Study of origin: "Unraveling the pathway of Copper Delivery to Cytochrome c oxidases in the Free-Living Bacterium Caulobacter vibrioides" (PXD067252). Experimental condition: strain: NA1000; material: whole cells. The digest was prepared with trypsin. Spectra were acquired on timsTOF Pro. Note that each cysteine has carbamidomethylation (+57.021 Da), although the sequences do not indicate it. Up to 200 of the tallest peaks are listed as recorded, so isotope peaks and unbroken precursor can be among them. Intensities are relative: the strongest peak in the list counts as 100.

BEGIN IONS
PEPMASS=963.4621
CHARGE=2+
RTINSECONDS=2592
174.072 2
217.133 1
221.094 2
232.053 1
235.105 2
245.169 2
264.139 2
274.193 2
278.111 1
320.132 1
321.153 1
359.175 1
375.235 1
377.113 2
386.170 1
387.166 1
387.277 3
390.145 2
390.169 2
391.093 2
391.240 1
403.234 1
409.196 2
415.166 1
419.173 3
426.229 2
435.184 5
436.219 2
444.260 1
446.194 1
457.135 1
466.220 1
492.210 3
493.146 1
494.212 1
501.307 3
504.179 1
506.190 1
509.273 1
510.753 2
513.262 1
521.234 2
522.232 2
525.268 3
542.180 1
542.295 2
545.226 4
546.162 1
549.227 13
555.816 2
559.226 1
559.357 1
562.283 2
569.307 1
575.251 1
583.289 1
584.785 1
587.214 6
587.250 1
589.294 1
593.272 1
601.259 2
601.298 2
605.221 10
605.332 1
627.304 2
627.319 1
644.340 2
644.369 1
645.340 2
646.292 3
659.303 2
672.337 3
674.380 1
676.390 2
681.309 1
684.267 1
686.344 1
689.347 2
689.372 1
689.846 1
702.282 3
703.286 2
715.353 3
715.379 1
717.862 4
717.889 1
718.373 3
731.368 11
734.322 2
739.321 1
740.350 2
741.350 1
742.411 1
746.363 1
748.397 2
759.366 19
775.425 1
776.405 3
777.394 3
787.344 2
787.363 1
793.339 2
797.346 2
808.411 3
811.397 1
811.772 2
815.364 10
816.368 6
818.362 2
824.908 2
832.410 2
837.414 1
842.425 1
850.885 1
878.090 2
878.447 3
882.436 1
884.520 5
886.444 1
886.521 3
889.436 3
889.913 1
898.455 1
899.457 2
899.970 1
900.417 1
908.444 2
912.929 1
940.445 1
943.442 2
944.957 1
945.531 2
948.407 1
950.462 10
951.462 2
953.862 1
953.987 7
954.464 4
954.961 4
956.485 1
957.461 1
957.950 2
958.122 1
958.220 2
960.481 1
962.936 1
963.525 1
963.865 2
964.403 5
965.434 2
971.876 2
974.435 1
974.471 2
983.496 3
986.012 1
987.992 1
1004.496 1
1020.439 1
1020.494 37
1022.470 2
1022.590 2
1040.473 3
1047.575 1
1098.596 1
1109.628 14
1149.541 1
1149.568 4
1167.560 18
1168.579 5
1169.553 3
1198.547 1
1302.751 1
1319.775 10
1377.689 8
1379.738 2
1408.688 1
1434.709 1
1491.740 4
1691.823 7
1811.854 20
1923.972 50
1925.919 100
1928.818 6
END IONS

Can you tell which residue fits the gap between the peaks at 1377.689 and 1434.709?
Here the gap is 57.020, a match for glycine (G) with its residue mass of 57.021.

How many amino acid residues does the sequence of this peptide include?
The peptide has 17 residues.

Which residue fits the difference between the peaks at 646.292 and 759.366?
Observed 113.074, residue mass 113.084, matched to leucine or isoleucine (L/I).

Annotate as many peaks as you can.
274.19 (y2 +VR); 387.28 (y3 +L); 501.31 (y4 +N); 808.41 (y6 +CF); 1020.49 (y8 +PD); 510.75 (y8²⁺); 1167.56 (y9 +F); 1377.69 (y11 +PI); 689.35 (y11²⁺); 1434.71 (y12 +G); 717.86 (y12²⁺); 1491.74 (y13 +G); 746.36 (y13²⁺); 1691.82 (y15 +AE); 235.11 (b2 +YA); 435.18 (b4 +AE); 492.21 (b5 +G); 549.23 (b6 +G); 646.29 (b7 +P); 759.37 (b8 +I); 1149.57 (y9-H2O); 837.41 (y15-H2O²⁺); 521.23 (a6); 731.37 (a8); 954.46 (prec-H2O²⁺); 1925.92 (prec); 689.85 (y11²⁺ iso1); 954.96 (prec-H2O²⁺ iso1)

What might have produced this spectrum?
YAAEGGPIFPDCFNLVR (0.99)
Probable co-eluting peptide: LDCDTPLPQPLDALTVR, 2+, precursor 962.49. Ions: 375.24 (y3); 504.18 (b4); 559.36 (y5); 605.22 (b5); 674.38 (y6); 815.36 (b7); 884.52 (y8); 1040.47 (b9); 1109.63 (y10)